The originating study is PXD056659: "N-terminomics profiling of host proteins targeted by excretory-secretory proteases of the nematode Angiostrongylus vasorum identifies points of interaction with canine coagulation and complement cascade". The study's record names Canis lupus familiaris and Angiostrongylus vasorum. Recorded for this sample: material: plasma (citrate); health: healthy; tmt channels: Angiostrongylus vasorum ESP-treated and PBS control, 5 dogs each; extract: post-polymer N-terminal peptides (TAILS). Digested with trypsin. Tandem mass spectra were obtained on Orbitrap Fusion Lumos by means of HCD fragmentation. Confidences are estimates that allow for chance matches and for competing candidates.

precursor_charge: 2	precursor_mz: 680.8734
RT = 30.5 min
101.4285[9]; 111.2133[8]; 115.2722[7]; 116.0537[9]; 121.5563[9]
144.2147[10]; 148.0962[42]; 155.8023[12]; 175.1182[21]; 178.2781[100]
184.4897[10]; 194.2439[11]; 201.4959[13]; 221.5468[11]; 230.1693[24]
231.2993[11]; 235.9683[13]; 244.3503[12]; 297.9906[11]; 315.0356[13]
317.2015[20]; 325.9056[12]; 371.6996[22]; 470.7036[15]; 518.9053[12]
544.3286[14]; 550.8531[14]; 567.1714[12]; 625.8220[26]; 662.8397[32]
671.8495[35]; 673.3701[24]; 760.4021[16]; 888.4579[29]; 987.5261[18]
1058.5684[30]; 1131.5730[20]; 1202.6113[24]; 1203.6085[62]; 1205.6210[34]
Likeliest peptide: [+229.1629]-SVQESQVAQR
Confidence: very high, 99%
PTMs: a TMT 6/10/11-plex tag on the N-terminus | Calculated monoisotopic mass: 1359.7309 Da | Error: +1.0 ppm | Explained intensity: 24% | Source protein: Apolipoprotein C-III (APOC3, P12279) | Protein positions: 49-58 | Stretches of unproven order: V2-Q3
Fragment assignments:
175.1182: y1
317.2015: b1
544.3286: b3
673.3701: b4
760.4021: b5
888.4579: b6
987.5261: b7
1058.5684: b8
230.1693: whole tag